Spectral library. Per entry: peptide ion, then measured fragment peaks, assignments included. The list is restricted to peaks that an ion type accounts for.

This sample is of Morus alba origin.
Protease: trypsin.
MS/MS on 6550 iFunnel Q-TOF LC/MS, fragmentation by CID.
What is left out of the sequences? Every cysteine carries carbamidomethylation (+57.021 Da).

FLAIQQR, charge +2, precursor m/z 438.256
86.095=621 (imm(L/I)) / 120.082=647 (imm(F)) / 175.116=169 (y1) / 233.163=368 (a2) / 261.156=394 (b2)
332.193=176 (b3) / 544.322=294 (y4) / 598.334=38 (y5-17) / 615.357=1000 (y5) / 728.430=67 (y6)
Conf.: 90%

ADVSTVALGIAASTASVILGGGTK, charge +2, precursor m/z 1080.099
72.080=1000 (imm(V)) / 129.100=333 (y1-18) / 242.151=268 (ALG internal) / 419.218=552 (y5) / 532.308=484 (y6)
555.273=628 (b6-18) / 573.280=582 (b6) / 626.310=259 (b7-18) / 644.324=821 (b7) / 645.387=672 (y7)
739.389=530 (b8-18) / 744.461=369 (y8) / 757.408=599 (b8) / 796.408=339 (b9-18) / 831.478=387 (y9)
902.513=276 (y10) / 903.512=303 (y10 13C) / 909.512=802 (b10-18) / 927.516=725 (b10) / 998.534=393 (b11)
1003.576=641 (y11) / 1051.565=550 (b12-18) / 1071.578=228 (precursor-17^2) / 1072.605=308 (y12-18) / 1090.615=494 (y12)
1161.652=504 (y13) / 1232.681=731 (y14) / 1233.686=739 (y14 13C) / 1310.681=317 (b15-18) / 1397.705=242 (b16-18)
1402.781=529 (y16) / 1586.903=355 (y18) / 1627.873=229 (b18) / 1628.870=254 (b18 13C)
Conf.: 99%

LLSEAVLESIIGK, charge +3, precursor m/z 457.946
72.081=132 (imm(V)) / 74.060=124 (y1^2) / 86.096=1000 (imm(L/I)) / 147.113=111 (y1) / 204.134=189 (y2)
227.173=150 (b2) / 284.198=177 (AVL internal) / 288.116=68 (SEA internal) / 317.217=190 (y3) / 387.188=79 (SEAV internal)
430.296=81 (y4) / 496.278=89 (b5-18) / 514.288=157 (b5) / 517.338=295 (y5) / 613.360=63 (b6)
628.375=51 (y6-18) / 646.373=381 (y6) / 726.435=49 (b7) / 759.455=141 (y7) / 855.489=99 (b8)
929.570=57 (y9)
Conf.: 90%

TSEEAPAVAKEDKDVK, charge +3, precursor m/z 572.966
70.064=242 (imm(P)) / 129.101=75 (y1-18) / 130.086=82 (y1-17) / 161.092=192 (a2) / 189.086=1000 (b2)
246.184=322 (y2) / 300.117=261 (b3-18) / 361.214=57 (y3) / 447.167=136 (b4) / 489.297=56 (y4)
566.953=299 (precursor-18^3) / 600.325=173 (y11^2) / 691.370=46 (y13-18^2) / 691.863=113 (y13-17^2) / 700.378=202 (y13^2)
727.332=124 (b14-18^2) / 733.356=72 (y6) / 736.346=132 (b14^2) / 755.886=122 (y14-18^2) / 764.895=791 (y14^2)
808.407=93 (y15^2) / 1031.559=77 (y9)
Conf.: 90%